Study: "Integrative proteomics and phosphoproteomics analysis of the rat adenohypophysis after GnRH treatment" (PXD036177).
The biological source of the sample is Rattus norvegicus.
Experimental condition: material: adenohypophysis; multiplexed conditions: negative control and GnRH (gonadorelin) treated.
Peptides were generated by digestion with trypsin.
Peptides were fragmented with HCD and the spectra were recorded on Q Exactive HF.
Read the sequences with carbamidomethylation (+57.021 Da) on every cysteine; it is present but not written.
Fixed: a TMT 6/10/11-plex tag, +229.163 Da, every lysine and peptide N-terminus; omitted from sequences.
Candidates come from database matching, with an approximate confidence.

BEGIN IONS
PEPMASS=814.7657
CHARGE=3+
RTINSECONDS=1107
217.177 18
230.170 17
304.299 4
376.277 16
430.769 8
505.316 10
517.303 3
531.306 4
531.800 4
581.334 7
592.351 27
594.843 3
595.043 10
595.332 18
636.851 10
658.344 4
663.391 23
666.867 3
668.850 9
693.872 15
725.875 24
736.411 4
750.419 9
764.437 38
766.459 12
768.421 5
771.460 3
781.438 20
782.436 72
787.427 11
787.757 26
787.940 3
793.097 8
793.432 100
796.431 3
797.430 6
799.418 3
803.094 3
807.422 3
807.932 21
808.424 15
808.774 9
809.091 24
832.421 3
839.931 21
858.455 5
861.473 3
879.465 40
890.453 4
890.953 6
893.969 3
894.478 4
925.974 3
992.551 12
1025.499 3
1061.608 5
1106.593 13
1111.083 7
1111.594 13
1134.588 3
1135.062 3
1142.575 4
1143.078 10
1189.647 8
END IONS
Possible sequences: {"SKGESNQM(+15.99)NLDTASEK": "confident"}
Modifications: oxidation on M8
Formula: C92[13C]12H175N24[15N]3O37S
Calculated monoisotopic mass: 2441.2677 Da
Bonds covered: 11 of 15
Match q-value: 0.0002
Source protein: E3 ubiquitin-protein ligase RING2 (Rnf2, Q4KLY4)
Location: 274-289
Species: Rattus norvegicus
Measured neutral mass: 2441.275 Da
Order not shown by the fragments: S1-E4, S5-N6
Fragment annotation: 376.277 y1, 505.316 y2, 592.351 y3, 663.391 y4, 764.437 y5, 879.465 y6, 992.551 y7, 1106.593 y8, 430.769 b4^2, 1061.608 b6, 531.306 b6^2, 1189.647 b7, 595.332 b7^2, 668.850 b8^2, 725.875 b9^2, 839.931 b11^2, 890.453 b12^2, 925.974 b13^2, 1025.499 b15-NH3^2, 793.432 prec-CH4SO^3, 809.091 prec-NH3^3, 230.170 tag ion, 890.953 b12^2 isotope